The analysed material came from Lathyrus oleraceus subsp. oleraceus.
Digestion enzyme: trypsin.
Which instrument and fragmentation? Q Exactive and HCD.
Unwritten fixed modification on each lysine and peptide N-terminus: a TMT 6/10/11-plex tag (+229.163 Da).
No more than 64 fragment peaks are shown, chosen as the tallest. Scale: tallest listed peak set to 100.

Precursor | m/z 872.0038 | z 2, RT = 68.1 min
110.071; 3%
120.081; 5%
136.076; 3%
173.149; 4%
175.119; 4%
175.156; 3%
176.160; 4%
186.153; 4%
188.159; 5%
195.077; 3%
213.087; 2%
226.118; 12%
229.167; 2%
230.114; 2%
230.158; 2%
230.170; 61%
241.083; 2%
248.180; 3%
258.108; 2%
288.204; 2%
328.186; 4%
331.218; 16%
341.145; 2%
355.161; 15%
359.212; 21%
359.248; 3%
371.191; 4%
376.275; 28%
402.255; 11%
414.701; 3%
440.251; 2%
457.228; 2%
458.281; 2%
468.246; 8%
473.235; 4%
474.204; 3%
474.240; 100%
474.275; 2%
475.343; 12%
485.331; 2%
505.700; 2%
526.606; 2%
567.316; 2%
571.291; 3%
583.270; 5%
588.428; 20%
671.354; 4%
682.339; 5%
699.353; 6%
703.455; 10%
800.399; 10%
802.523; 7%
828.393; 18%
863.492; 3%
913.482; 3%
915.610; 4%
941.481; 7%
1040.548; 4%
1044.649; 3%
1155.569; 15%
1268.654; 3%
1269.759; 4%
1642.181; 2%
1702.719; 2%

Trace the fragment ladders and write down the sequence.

The precursor m/z of 872.0038 at charge 2+ translates to a neutral mass of 1741.993 Da.

Reading from the C-terminal end, the y series starts at water plus a proton (19.018):
y1 376.275: +357.257 = K(+229.16)
y2 475.343: +99.068 = V
y3 588.428: +113.085 = L/I
y4 703.455: +115.027 = D
y5 802.523: +99.068 = V
y6 915.610: +113.087 = L/I
y7 1044.649: +129.039 = E
y9 1269.759: +225.110 = a gap consistent with P + Q
Between the last y ion and the whole peptide (MH+): 473.24 = a gap consistent with D + E, or M(+15.99) + P, after taking off the terminal +229.16

b ladder, read from the N-terminal end, beginning with a proton (1.007):
b1 359.212: +358.205 = E with the terminal +229.16
b2 474.240: +115.028 = D
b3 571.291: +97.051 = P
b4 699.353: +128.062 = Q
b5 828.393: +129.040 = E
b6 941.481: +113.088 = L/I
b7 1040.548: +99.067 = V
b8 1155.569: +115.021 = D
b9 1268.654: +113.085 = L/I
Whole peptide (MH+, less water) minus the last b ion: 456.34 = a gap consistent with K(+229.16) + V

The spectrum is assigned to EDPQEIVDLVK, calculated mass 1741.987 Da. The steps do not tell L from I, so the letters chosen there are not shown by the ladders.

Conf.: 99%
Fragment matches:
376.275 → y1
475.343 → y2
588.428 → y3
703.455 → y4
802.523 → y5
915.610 → y6
1044.649 → y7
1269.759 → y9
359.212 → b1
474.240 → b2
571.291 → b3
699.353 → b4
828.393 → b5
941.481 → b6
1040.548 → b7
1155.569 → b8
1268.654 → b9
359.248 → y1-NH3
331.218 → a1
671.354 → a4
800.399 → a5
913.482 → a6
863.492 → prec-NH3++
213.087 → DP internal
226.118 → PQ internal
230.114 → QE-CO internal
258.108 → QE internal
328.186 → IVD internal
341.145 → DPQ internal
355.161 → PQE internal
371.191 → QEI internal
457.228 → EIVD internal
468.246 → PQEI internal
567.316 → PQEIV internal
682.339 → PQEIVD internal
230.170 → whole tag